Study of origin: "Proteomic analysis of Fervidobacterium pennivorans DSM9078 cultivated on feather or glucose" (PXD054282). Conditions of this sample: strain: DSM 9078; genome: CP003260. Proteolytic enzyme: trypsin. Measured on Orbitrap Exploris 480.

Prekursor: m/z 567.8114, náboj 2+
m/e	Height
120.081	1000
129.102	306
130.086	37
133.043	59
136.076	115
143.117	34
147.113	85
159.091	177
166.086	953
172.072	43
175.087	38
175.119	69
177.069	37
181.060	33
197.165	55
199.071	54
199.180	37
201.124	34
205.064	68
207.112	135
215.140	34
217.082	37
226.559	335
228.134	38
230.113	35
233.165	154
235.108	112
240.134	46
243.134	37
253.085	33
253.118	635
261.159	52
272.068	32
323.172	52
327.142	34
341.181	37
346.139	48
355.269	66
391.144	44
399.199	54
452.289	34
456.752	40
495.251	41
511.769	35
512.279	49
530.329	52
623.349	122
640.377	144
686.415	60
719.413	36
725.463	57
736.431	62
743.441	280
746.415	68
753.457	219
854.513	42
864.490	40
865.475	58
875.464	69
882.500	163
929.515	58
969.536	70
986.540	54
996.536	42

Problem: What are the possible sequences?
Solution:
* KLLNGNLESF | 99%

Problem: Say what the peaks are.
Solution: 166.086 (y1 +F) | 253.118 (y2 +S) | 355.269 (b3 +KLL) | 640.377 (b6 +NGN) | 753.457 (b7 +L) | 882.500 (b8 +E) | 969.536 (b9 +S) | 235.108 (y2-H2O) | 452.289 (b4-NH3) | 623.349 (b6-NH3) | 736.431 (b7-NH3) | 864.490 (b8-H2O) | 865.475 (b8-NH3) | 725.463 (a7) | 854.513 (a8) | 172.072 (internal NG) | 199.071 (internal ES-H2O) | 215.140 (internal LE-CO) | 217.082 (internal ES) | 228.134 (internal LN) | 243.134 (internal LE) | 399.199 (internal LNGN) | 120.081 (F immonium)

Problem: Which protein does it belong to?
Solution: Flagellin (Ferpe_1852, H9UEF9), residues 134 to 143.